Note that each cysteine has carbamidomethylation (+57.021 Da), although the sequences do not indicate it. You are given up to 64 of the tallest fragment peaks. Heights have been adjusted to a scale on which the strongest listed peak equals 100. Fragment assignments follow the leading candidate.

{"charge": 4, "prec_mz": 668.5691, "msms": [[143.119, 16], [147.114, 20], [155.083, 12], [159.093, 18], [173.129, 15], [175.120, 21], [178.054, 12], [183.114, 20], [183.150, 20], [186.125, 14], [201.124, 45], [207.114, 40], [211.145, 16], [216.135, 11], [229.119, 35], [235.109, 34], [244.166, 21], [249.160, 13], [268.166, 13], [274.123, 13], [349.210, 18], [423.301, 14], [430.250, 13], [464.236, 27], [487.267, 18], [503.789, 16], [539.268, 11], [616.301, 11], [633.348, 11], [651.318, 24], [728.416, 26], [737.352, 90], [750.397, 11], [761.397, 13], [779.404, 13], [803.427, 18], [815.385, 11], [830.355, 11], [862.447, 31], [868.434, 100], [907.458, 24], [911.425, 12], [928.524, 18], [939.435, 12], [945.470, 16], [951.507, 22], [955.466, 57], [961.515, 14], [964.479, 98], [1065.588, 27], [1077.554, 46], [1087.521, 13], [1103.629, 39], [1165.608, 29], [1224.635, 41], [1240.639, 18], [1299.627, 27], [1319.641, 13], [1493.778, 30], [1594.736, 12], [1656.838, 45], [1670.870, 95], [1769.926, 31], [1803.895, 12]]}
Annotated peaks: 147.114 y1, 349.210 y3, 464.236 y4, 737.352 y6, 907.458 y8, 964.479 y9, 1077.554 y10, 1224.635 y11, 229.119 b2, 911.425 b17^2, 201.124 a2, 159.093 W immonium
Suggested sequence: IDASKNEEDEGKMFIGGLSWDTTK
Confidence: fairly high, 90%
Could also be: none close
PTMs: none | Monoisotopic mass: 2670.2483 Da | Precursor error: -0.4 ppm

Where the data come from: Derived from Homo sapiens. Enzymatic digestion was performed using trypsin. The peptides were measured on Orbitrap Exploris 480. Multiply charged fragments may be listed at their singly charged m/z, since the data were charge-deconvoluted.